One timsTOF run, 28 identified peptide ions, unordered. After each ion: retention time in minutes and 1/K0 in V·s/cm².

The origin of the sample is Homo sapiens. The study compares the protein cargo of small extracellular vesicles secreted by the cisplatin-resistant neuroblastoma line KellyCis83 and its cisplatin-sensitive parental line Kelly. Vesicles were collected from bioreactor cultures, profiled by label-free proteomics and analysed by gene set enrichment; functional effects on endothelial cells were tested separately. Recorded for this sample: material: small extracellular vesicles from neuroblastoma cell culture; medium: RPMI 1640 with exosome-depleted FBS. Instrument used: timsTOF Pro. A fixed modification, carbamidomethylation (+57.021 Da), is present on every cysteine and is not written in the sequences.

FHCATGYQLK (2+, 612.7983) RT 14.6 min; 1/K0 = 0.920
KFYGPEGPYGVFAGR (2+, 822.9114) RT 31.6 min; 1/K0 = 1.051
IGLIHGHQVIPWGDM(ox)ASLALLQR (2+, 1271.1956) RT 43.4 min; 1/K0 = 1.316
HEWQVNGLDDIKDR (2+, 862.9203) RT 25.1 min; 1/K0 = 1.074
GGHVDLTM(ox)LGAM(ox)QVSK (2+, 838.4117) RT 22.9 min; 1/K0 = 1.055
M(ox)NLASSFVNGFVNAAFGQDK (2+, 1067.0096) RT 56.0 min; 1/K0 = 1.177
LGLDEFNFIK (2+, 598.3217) RT 46.8 min; 1/K0 = 0.907
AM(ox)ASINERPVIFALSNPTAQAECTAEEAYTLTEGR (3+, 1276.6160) RT 50.9 min; 1/K0 = 1.147
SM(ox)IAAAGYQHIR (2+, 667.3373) RT 15.0 min; 1/K0 = 0.993
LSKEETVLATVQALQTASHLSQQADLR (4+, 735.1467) RT 45.5 min; 1/K0 = 0.991
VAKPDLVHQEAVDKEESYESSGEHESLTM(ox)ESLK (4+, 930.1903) RT 23.7 min; 1/K0 = 1.100
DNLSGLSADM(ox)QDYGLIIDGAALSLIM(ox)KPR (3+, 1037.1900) RT 56.1 min; 1/K0 = 1.214
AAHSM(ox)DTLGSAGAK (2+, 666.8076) RT 9.3 min; 1/K0 = 0.948
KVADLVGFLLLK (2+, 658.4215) RT 50.1 min; 1/K0 = 0.978
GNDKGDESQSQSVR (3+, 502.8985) RT 8.9 min; 1/K0 = 0.720
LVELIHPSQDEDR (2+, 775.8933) RT 22.9 min; 1/K0 = 1.042
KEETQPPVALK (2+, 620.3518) RT 14.2 min; 1/K0 = 0.912
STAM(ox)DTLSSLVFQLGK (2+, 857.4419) RT 49.9 min; 1/K0 = 1.082
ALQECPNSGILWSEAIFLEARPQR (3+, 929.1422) RT 50.0 min; 1/K0 = 1.112
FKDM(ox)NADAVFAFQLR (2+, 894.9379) RT 37.7 min; 1/K0 = 1.105
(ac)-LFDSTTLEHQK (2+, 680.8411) RT 30.4 min; 1/K0 = 1.005
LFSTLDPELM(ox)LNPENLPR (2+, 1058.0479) RT 49.2 min; 1/K0 = 1.198
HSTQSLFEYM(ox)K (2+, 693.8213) RT 19.2 min; 1/K0 = 0.958
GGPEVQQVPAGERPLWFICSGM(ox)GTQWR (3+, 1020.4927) RT 43.5 min; 1/K0 = 1.004
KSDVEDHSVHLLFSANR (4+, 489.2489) RT 23.0 min; 1/K0 = 0.827
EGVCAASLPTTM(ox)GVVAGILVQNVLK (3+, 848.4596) RT 55.0 min; 1/K0 = 1.091
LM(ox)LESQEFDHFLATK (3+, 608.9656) RT 38.8 min; 1/K0 = 0.874
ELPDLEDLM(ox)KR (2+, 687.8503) RT 30.7 min; 1/K0 = 0.987